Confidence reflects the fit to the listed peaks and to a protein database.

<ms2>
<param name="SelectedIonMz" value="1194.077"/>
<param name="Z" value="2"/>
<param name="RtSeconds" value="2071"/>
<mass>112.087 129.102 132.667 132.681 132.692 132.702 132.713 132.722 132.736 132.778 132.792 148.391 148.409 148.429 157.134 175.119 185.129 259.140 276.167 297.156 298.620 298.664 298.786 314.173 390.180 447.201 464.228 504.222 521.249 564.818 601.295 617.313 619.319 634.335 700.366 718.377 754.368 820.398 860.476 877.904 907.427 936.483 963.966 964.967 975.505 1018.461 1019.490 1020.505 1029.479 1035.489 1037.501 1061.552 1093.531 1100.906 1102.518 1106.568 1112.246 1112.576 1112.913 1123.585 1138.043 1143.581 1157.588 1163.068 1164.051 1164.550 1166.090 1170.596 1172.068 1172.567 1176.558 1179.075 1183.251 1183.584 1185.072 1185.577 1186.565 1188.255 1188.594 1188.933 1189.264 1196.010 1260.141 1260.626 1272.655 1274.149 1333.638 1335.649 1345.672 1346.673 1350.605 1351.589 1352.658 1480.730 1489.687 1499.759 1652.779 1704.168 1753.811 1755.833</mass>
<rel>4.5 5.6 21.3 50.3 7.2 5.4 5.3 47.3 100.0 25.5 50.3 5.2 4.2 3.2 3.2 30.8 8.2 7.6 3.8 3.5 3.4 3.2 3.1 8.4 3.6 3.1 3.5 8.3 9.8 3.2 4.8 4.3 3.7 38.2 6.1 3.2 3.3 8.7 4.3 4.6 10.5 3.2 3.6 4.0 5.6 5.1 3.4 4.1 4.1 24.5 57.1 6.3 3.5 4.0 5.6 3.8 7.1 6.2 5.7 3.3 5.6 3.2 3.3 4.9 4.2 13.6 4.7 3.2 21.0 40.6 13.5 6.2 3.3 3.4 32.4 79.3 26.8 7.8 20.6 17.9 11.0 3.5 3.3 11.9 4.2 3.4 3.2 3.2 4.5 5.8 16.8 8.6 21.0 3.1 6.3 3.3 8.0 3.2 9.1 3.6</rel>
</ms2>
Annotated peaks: 175.119: y1, 276.167: y2, 464.228: y4, 521.249: y5, 634.335: y6, 820.398: y8, 907.427: y9, 1035.489: y10, 1164.550: y11, 1350.605: y12, 963.966: y17^2+, 1037.501: y18^2+, 185.129: b2, 314.173: b3, 619.319: b6, 718.377: b7, 1352.658: b11, 1480.730: b12, 1753.811: b15, 259.140: y2-NH3, 390.180: y3-NH3, 447.201: y4-NH3, 504.222: y5-NH3, 617.313: y6-NH3, 1018.461: y10-NH3, 1489.687: y13-NH3, 1652.779: y14-NH3, 601.295: b6-H2O, 700.366: b7-H2O, 1020.505: b9-NH3, 1335.649: b11-NH3, 157.134: a2, 1185.072: p-H2O^2+, 1185.577: p-NH3^2+, 112.087: Imm-R-NH3
Suggested sequence: LAEFGTVYRWEQSGELGGMTR, 99%
Elemental formula: C105H159N29O33S; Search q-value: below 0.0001; Organism: Akkermansia muciniphila; Neutral mass: 2386.139 Da; Order taken from the database: L1-A2, G5-T6, Y8-R9, G14-E15, G18-M19

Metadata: Source species: Akkermansia muciniphila ATCC BAA-835. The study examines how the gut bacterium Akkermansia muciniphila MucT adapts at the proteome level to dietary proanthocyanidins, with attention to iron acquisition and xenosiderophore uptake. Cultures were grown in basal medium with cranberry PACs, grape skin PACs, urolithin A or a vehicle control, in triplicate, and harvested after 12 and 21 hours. The sample: strain: MucT (ATCC BAA-835); material: cells; medium: basal medium; treatment: vehicle control; time: 21 h. enzyme=trypsin. The mass spectrometer used was Orbitrap Exploris 480, with HCD as the fragmentation method.